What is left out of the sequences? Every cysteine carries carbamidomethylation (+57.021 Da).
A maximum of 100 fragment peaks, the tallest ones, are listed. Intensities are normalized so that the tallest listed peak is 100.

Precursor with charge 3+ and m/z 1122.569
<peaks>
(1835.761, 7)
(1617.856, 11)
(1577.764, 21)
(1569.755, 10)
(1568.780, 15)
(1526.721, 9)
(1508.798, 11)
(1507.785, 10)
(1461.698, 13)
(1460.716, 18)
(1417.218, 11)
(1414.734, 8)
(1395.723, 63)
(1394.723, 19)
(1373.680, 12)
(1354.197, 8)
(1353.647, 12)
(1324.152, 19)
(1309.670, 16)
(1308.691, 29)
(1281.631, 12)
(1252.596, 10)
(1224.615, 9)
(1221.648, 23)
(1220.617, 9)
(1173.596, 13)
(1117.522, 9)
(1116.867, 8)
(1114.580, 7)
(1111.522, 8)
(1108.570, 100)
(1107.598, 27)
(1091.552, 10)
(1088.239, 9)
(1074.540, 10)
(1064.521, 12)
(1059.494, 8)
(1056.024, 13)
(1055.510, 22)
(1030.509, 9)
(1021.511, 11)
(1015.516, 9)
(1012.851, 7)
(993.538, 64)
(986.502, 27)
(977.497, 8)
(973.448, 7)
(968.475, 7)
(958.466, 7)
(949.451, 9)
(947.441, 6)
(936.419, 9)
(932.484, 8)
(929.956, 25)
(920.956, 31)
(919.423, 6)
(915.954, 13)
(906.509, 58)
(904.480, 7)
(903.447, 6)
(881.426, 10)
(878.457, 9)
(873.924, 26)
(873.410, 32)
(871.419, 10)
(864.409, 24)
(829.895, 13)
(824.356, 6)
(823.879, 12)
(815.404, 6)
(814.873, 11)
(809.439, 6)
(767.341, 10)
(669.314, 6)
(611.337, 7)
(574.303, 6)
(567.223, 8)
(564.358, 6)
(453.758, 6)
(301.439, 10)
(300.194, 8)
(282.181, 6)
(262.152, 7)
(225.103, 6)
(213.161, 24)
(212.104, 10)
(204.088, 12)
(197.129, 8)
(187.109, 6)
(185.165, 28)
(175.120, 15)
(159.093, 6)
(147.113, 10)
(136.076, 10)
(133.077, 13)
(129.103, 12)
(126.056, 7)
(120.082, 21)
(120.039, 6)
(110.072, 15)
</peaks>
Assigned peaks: 175.120 y1; 564.358 y4; 809.439 y7; 906.509 y8; 453.758 y8++; 993.538 y9; 1107.598 y10; 1394.723 y13; 1507.785 y14; 213.161 b2; 300.194 b3; 1021.511 b10; 829.895 b15++; 873.410 b16++; 929.956 b17++; 986.502 b18++; 1568.780 y29-NH3++; 282.181 b3-H2O; 864.409 b16-H2O++; 920.956 b17-H2O++; 977.497 b18-H2O++; 1064.521 b20-H2O++; 185.165 a2; 110.072 imm(H); 120.082 imm(F); 136.076 imm(Y); 1508.798 y14 M+1
Possible identities: {"VLSFSSVSDVHSHFESLISSINSPSASYILR": "good"}
Mods: none
Calculated mass: 3364.6939 Da
Explained intensity: 37%
Cleavages seen: 13 of 30
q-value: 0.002
From protein: Leukocyte elastase inhibitor isoform X1 (serpinb1, A0AC58I2K6)
Measured neutral mass: 3364.685 Da

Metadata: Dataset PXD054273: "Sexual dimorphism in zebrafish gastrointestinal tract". Source species: Danio rerio. Recorded for this sample: material: gastrointestinal tract. Proteolysis was carried out with trypsin. Fragmentation by HCD; spectra measured on Q Exactive HF.